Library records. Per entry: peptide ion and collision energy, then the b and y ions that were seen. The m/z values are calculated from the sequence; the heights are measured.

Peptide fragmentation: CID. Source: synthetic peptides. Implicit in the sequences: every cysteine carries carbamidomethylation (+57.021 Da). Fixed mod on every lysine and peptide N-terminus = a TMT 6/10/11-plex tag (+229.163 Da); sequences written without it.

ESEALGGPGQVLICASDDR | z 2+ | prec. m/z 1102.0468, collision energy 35
359.213   11 = b1+
405.173   3 = y3+
446.245   12 = b2+
492.205   5 = y4+
563.242   10 = y5+
575.287   55 = b3+
588.788   2 = y10++
617.298   2 = y11++
646.325   69 = b4+
722.846   1 = y14++
723.273   44 = y6+
759.409   66 = b5+
816.430   43 = b6+
836.357   29 = y7+
873.452   47 = b7+
949.441   32 = y8+
970.504   5 = b8+
1027.526   18 = b9+
1048.509   22 = y9+
1155.584   25 = b10+
1176.568   6 = y10+
1233.589   5 = y11+
1254.653   33 = b11+
1330.642   47 = y12+
1367.737   40 = b12+
1387.663   39 = y13+
1444.685   100 = y14+
1480.821   44 = b13+
1557.769   26 = y15+
1628.806   31 = y16+
1640.852   9 = b14+
1711.889   6 = b15+
1757.849   4 = y17+
1798.921   2 = b16+
1844.881   14 = y18+
1913.948   27 = b17+

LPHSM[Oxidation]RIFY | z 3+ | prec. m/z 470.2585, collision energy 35
182.081   29 = y1+
289.187   100 = b3++
329.150   19 = y2+
332.703   38 = b4++
343.254   43 = b1+
373.189   10 = y5++
416.705   29 = y6++
440.307   71 = b2+
442.234   10 = y3+
484.271   24 = b6++
533.761   10 = y8++
540.813   24 = b7++
577.366   29 = b3+
598.335   10 = y4+
614.347   95 = b8++
745.370   14 = y5+
832.402   71 = y6+

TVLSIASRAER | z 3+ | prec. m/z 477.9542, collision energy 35
175.119   15 = y1+
304.162   2 = y2+
309.670   2 = y5++
331.218   3 = b1+
345.188   2 = y6++
375.199   9 = y3+
401.730   5 = y7++
430.286   12 = b2+
445.246   3 = y8++
501.788   3 = y9++
529.332   12 = b8++
543.370   15 = b3+
551.322   11 = y10++
564.851   4 = b9++
618.332   2 = y5+
629.372   100 = b10++
630.402   50 = b4+
689.369   2 = y6+
743.486   8 = b5+
814.524   3 = b6+
1101.637   1 = y10+

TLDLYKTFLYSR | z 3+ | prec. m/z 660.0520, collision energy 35
331.218   3 = b1+
343.187   1 = y5++
425.214   2 = y3+
444.302   4 = b2+
538.298   3 = y4+
559.329   45 = b3+
572.340   3 = y7++
596.871   13 = b6++
647.395   10 = b7++
653.871   7 = y8++
672.413   4 = b4+
685.367   3 = y5+
710.414   100 = y9++
720.929   13 = b8++
767.927   8 = y10++
777.471   17 = b9++
786.414   5 = y6+
824.469   10 = y11++
835.476   2 = b5+
859.002   13 = b10++
902.518   18 = b11++

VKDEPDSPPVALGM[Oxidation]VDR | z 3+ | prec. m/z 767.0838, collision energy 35
401.265   69 = b3++
465.787   38 = b4++
536.250   17 = y4+
571.827   100 = b6++
593.271   3 = y5+
615.343   17 = b7++
663.869   7 = b8++
797.448   10 = b11++
801.523   3 = b3+
853.990   7 = b12++
930.566   3 = b4+
973.514   10 = y9+
1063.066   14 = b16++
1070.566   10 = y10+
1142.646   3 = b6+
1157.598   31 = y11+
1229.678   7 = b7+
1369.678   7 = y13+
1498.721   7 = y14+

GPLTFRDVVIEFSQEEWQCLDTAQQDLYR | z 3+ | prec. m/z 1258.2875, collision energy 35
451.266   17 = y3+
497.328   3 = b3+
508.790   15 = b7++
555.265   1 = y9++
558.324   2 = b8++
566.293   6 = y4+
598.376   3 = b4+
607.858   10 = b9++
664.400   9 = b10++
691.822   1 = y11++
694.352   7 = y5+
728.922   13 = b11++
745.445   4 = b5+
755.851   2 = y12++
802.456   10 = b12++
822.410   15 = y6+
845.972   9 = b13++
848.891   2 = y13++
893.448   18 = y7+
901.546   7 = b6+
910.001   6 = b14++
913.412   1 = y14++
974.523   35 = b15++
977.934   5 = y15++
994.495   64 = y8+
1016.573   10 = b7+
1039.044   67 = b16++
1041.963   2 = y16++
1085.479   3 = y17++
1109.522   32 = y9+
1115.641   9 = b8+
1132.083   27 = b17++
1159.013   6 = y18++
1196.113   22 = b18++
1214.709   25 = b9+
1222.606   61 = y10+
1223.534   29 = y19++
1280.076   2 = y20++
1327.794   15 = b10+
1329.611   4 = y21++
1332.670   21 = b20++
1379.145   3 = y22++
1382.637   44 = y11+
1390.184   100 = b21++
1436.658   2 = y23++
1440.707   17 = b22++
1456.836   13 = b11+
1476.226   4 = b23++
1510.695   17 = y12+
1514.709   4 = y24++
1540.255   8 = b24++
1588.243   4 = y25++
1603.905   11 = b12+
1638.767   6 = y26++
1661.798   45 = b26++
1690.937   5 = b13+
1695.309   1 = y27++
1696.775   22 = y13+
1718.340   3 = b27++
1799.872   22 = b28++
1818.995   5 = b14+
1825.817   9 = y14+
1948.038   5 = b15+
1954.860   5 = y15+

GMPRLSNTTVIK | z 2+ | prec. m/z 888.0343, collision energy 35
287.192   6 = b1+
376.276   100 = y1+
418.232   17 = b2+
489.360   46 = y2+
588.428   23 = y3+
594.324   14 = b9++
643.858   31 = b10++
671.386   23 = b4+
679.422   29 = y10++
689.476   9 = y4+
700.400   23 = b11++
744.942   6 = y11++
784.470   6 = b5+
790.524   11 = y5+
871.502   17 = b6+
904.567   6 = y6+
985.545   9 = b7+
991.599   14 = y7+
1086.593   9 = b8+
1104.683   20 = y8+
1187.640   14 = b9+
1260.784   3 = y9+
1286.709   43 = b10+
1357.836   11 = y10+
1399.793   83 = b11+

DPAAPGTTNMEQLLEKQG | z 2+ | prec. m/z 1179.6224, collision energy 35
345.197   17 = b1+
442.250   5 = b2+
513.287   27 = b3+
561.356   19 = y3+
584.324   58 = b4+
681.377   2 = b5+
690.398   17 = y4+
738.398   3 = b6+
803.482   19 = y5+
839.446   4 = b7+
887.964   19 = y14++
916.567   15 = y6+
923.483   5 = y15++
940.494   3 = b8+
1007.527   13 = y17++
1044.625   16 = y7+
1054.537   5 = b9+
1078.077   31 = b16++
1142.106   11 = b17++
1185.577   4 = b10+
1304.708   10 = y9+
1314.620   10 = b11+
1418.751   12 = y10+
1442.678   7 = b12+
1519.799   12 = y11+
1555.762   8 = b13+
1620.846   5 = y12+
1668.846   8 = b14+
1677.868   6 = y13+
1774.921   100 = y14+
1797.889   10 = b15+
1845.958   11 = y15+
1916.995   1 = y16+

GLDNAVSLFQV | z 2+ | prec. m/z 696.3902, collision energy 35
246.145   18 = y2+
393.213   28 = y3+
400.276   6 = b2+
506.297   6 = y4+
515.303   2 = b3+
593.329   44 = y5+
629.346   8 = b4+
700.383   4 = b5+
799.451   88 = b6+
886.483   24 = b7+
999.567   100 = b8+
1146.636   78 = b9+

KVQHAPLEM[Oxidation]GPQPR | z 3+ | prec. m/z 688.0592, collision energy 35
407.781   14 = b3++
476.311   39 = b4++
511.829   100 = b5++
520.763   7 = y9++
554.305   4 = y5+
587.428   4 = b1+
616.898   7 = b7++
681.419   4 = b8++
701.340   4 = y6+
814.555   7 = b3+
951.614   4 = b4+
1022.651   7 = b5+
1040.519   36 = y9+
1111.556   4 = y10+

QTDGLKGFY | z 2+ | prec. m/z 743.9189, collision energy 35
358.229   11 = b1+
459.276   6 = b2+
551.337   24 = b6++
574.303   97 = b3+
579.848   16 = b7++
631.325   7 = b4+
653.382   38 = b8++
856.513   2 = y5+
913.534   100 = y6+
1028.561   9 = y7+
1129.609   17 = y8+

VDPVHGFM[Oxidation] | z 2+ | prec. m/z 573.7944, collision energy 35
166.053   3 = y1+
313.122   6 = y2+
329.239   4 = b1+
352.165   5 = y6++
370.143   7 = y3+
389.226   15 = b5++
409.679   4 = y7++
417.737   46 = b6++
444.266   42 = b2+
491.271   36 = b7++
507.202   23 = y4+
541.318   100 = b3+
606.270   6 = y5+
640.387   27 = b4+
703.323   25 = y6+
777.446   35 = b5+
818.350   1 = y7+
834.467   7 = b6+
981.536   2 = b7+